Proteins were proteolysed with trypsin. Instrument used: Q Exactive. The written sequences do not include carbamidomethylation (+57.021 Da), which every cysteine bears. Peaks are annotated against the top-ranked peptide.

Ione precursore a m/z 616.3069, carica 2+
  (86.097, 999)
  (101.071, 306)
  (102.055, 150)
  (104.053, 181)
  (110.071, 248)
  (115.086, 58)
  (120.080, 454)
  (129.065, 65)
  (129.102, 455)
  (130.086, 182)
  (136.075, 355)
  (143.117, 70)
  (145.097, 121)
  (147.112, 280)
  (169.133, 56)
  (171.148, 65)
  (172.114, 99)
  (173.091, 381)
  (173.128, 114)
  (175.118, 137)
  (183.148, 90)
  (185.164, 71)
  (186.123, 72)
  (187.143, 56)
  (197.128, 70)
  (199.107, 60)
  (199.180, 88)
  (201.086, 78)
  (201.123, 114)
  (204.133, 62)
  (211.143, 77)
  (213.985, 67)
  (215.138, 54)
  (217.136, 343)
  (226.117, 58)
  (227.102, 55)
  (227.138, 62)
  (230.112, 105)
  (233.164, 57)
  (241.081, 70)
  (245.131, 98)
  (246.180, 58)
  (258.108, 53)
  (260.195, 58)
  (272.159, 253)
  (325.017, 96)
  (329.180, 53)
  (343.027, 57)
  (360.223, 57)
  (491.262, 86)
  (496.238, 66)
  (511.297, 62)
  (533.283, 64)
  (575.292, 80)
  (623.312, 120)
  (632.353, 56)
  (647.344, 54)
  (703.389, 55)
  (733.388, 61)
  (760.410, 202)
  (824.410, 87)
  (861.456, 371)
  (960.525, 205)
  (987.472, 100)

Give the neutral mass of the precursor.
1230.599 Da [(m/z − 1.00728) × 2].

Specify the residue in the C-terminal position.
Lysine [K].

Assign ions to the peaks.
86.097 (immonium L/I), 101.071 (immonium Q), 102.055 (immonium E), 104.053 (immonium M), 129.102 (y1-H2O), 130.086 (y1-NH3), 136.075 (immonium Y), 147.112 (y1), 186.123 (y2-H2O), 204.133 (y2), 217.136 (a2), 245.131 (b2), 329.180 (int(SQL)), 496.238 (y4), 824.410 (y7), 987.472 (y8)

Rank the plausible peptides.
MLYSQLYEGK
Chance of being right: 99%
Lower-ranked matches: none close
Likely interfering peptide: TAVVTGAVMGIGR (2+), giving 173.091 (b2), 175.118 (y1), 272.159 (b3), 533.283 (y5), 632.353 (y6), 703.389 (y7), 760.410 (y8), 861.456 (y9), 960.525 (y10)